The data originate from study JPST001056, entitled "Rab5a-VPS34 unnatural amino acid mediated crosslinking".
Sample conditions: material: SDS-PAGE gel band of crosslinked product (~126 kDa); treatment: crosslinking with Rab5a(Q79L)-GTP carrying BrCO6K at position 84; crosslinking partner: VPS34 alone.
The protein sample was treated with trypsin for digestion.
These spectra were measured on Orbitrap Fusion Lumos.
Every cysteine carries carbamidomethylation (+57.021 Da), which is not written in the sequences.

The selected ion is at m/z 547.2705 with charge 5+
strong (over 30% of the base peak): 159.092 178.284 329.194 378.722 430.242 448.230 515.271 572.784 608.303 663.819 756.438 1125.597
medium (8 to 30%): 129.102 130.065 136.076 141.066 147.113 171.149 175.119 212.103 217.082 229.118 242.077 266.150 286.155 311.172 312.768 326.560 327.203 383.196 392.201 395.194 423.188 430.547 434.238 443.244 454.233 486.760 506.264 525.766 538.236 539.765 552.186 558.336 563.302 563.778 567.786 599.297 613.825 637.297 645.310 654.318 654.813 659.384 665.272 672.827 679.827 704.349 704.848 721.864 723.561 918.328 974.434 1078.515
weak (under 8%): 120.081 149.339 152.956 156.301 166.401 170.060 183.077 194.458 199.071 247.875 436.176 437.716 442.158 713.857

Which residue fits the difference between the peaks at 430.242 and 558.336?
Difference 128.094, in line with lysine (K) (residue mass 128.095).

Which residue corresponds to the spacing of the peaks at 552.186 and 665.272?
The spacing comes out at 113.086. That corresponds to leucine or isoleucine (L/I), residue mass 113.084.

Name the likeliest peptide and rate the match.
[-17.0265]-QGMHDLKVWPNVEADGSEPTKTPGR
Assignment confidence: 0.99

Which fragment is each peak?
  175.119 y1+
  329.194 y3+
  430.242 y4+
  558.336 y5+
  659.384 y6+
  756.438 y7+
  378.722 y7++
  443.244 y8++
  486.760 y9++
  515.271 y10++
  572.784 y11++
  608.303 y12++
  672.827 y13++
  552.186 b5+
  665.272 b6+
  1078.515 b9+
  539.765 b9++
  645.310 b11++
  434.238 y8-H2O++
  506.264 y10-H2O++
  563.778 y11-H2O++
  599.297 y12-H2O++
  663.819 y13-H2O++
  437.716 b8-H2O++
  141.066 a2+
  199.071 internal SE-H2O
  212.103 internal PN
  217.082 internal SE
  229.118 internal DL
  286.155 internal VW
  311.172 internal PNV
  327.203 internal PTK
  159.092 W immonium